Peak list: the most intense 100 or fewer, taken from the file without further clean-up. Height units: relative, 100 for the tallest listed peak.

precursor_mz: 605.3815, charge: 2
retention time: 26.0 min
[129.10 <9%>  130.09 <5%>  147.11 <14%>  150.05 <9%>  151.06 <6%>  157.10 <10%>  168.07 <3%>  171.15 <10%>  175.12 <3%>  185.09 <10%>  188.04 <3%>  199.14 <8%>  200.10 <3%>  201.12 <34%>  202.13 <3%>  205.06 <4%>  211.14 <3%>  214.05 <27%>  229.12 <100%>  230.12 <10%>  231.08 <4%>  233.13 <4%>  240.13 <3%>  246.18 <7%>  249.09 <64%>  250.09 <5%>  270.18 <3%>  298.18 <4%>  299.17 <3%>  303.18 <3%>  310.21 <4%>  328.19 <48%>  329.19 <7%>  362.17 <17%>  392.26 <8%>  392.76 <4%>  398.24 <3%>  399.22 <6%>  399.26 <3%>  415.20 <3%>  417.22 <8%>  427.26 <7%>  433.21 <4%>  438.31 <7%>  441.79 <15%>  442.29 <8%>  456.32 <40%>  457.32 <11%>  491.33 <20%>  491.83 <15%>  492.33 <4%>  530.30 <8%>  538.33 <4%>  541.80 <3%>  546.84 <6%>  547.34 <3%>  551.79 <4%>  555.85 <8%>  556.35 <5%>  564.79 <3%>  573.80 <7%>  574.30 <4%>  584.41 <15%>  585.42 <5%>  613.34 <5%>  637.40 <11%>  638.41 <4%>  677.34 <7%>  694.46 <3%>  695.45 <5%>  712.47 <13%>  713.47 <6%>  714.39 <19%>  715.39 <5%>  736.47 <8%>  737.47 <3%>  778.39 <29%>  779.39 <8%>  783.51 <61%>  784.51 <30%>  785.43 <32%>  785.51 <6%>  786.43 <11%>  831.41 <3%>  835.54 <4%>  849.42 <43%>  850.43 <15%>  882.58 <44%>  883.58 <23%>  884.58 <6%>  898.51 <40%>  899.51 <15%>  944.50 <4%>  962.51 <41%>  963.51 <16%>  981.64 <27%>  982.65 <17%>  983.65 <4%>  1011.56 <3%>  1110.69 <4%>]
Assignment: VEVVAQKPLVK, firm
Modifications: none; Elemental formula: C56H100N14O15; Monoisotopic mass: 1208.7493 Da; Backbone bonds with an ion: 9 of 10; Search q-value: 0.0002; Neutral mass: 1208.748 Da; Termini: one end was not made by the enzyme; Order taken from the database: P8-L9
Fragment ions:
- 147.11: y1
- 246.18: y2
- 456.32: y4
- 584.41: y5
- 712.47: y6
- 783.51: y7
- 392.26: y7++
- 882.58: y8
- 441.79: y8++
- 981.64: y9
- 491.33: y9++
- 1110.69: y10
- 555.85: y10++
- 229.12: b2
- 328.19: b3
- 427.26: b4
- 129.10: y1-H2O
- 130.09: y1-NH3
- 438.31: y4-H2O
- 695.45: y6-NH3
- 546.84: y10-H2O++
- 201.12: a2
- 399.26: a4
- 171.15: internal-VV-CO
- 199.14: internal-VV
- 200.10: internal-AQ
- 211.14: internal-PL
- 270.18: internal-VVA
- 299.17: internal-VAQ
- 310.21: internal-PLV
- 398.24: internal-VVAQ
- 399.22: internal-EVVA
- 202.13: a2 M+1
- 230.12: b2 M+1
- 329.19: b3 M+1
- 392.76: y7++ M+1
- 442.29: y8++ M+1
- 457.32: y4 M+1
- 491.83: y9++ M+1
- 492.33: y9++ M+2
- 547.34: y10-H2O++ M+1
- 556.35: y10++ M+1
- 585.42: y5 M+1
- 713.47: y6 M+1
- 784.51: y7 M+1
- 785.51: y7 M+2
- 883.58: y8 M+1
- 884.58: y8 M+2
- 982.65: y9 M+1
- 983.65: y9 M+2

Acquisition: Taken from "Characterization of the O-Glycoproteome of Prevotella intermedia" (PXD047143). Sample: Prevotella intermedia ATCC 25611 = DSM 20706. Digest: trypsin. Mass spectrometer: Orbitrap Fusion Lumos.